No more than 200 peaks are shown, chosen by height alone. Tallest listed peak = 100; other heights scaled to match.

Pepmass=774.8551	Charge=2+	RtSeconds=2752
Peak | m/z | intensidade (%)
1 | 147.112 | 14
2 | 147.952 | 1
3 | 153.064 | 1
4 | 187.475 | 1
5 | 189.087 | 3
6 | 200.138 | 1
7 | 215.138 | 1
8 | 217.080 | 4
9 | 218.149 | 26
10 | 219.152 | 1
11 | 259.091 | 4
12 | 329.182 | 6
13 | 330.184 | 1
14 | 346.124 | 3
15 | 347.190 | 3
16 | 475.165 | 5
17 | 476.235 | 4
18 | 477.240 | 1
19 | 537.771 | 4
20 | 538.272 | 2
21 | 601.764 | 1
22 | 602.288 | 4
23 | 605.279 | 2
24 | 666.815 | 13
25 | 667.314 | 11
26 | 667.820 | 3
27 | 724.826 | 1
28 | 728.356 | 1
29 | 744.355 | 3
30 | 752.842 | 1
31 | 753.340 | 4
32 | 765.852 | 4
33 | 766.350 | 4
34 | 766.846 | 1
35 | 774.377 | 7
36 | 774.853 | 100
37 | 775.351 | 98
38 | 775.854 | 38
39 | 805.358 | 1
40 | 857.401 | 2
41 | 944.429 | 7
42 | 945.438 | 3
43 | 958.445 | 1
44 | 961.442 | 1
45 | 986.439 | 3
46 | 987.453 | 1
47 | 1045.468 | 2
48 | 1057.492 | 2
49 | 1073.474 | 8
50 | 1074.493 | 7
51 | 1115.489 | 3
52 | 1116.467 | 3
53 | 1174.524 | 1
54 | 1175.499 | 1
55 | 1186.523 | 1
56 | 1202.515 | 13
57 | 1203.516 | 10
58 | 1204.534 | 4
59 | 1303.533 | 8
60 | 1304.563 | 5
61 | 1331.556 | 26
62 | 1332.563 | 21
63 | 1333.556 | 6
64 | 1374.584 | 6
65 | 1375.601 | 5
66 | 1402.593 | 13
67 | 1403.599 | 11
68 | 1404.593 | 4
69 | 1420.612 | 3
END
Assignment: TDEEIRAEEEEAK, 99%
PTMs: none; Molecular formula: C62H101N17O29; Calculated mass: 1547.6951 Da; Precursor error: +0.3 ppm; Share of listed intensity explained: 87%; Taxon: Bdellovibrio bacteriovorus; Residues whose order the peaks leave open: T1-D2, A7-E8
Peak identities:
  147.112 y1
  189.087 a2
  200.138 y2-H2O
  217.080 b2
  218.149 y2
  219.152 y2 iso1
  259.091 int(EE)
  329.182 y3-H2O
  330.184 y3-H2O iso1
  346.124 b3
  347.190 y3
  475.165 b4
  476.235 y4
  477.240 y4 iso1
  537.771 y9++
  538.272 y9++ iso1
  601.764 b10++
  602.288 y10++
  605.279 y5
  666.815 y11++
  667.314 y11++ iso1
  667.820 y11++ iso2
  744.355 b6
  765.852 precursor-H2O++
  766.350 precursor-H2O++ iso1
  766.846 precursor-H2O++ iso2
  774.853 precursor++
  775.351 precursor++ iso1
  775.854 precursor++ iso2
  805.358 y7
  944.429 b8
  945.438 b8 iso1
  961.442 y8
  1073.474 b9
  1174.524 a10
  1202.515 b10
  1203.516 b10 iso1
  1331.556 b11
  1332.563 b11 iso1
  1333.556 b11 iso2
  1402.593 b12
  1403.599 b12 iso1
  1404.593 b12 iso2

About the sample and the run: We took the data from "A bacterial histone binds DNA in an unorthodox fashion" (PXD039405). Sample details: organism: Bdellovibrio bacteriovorus; material: cells; extract: whole cell extract; method: Q Exactive, HCD, 120 min gradient. Proteins were digested with trypsin. Ions fragmented via HCD.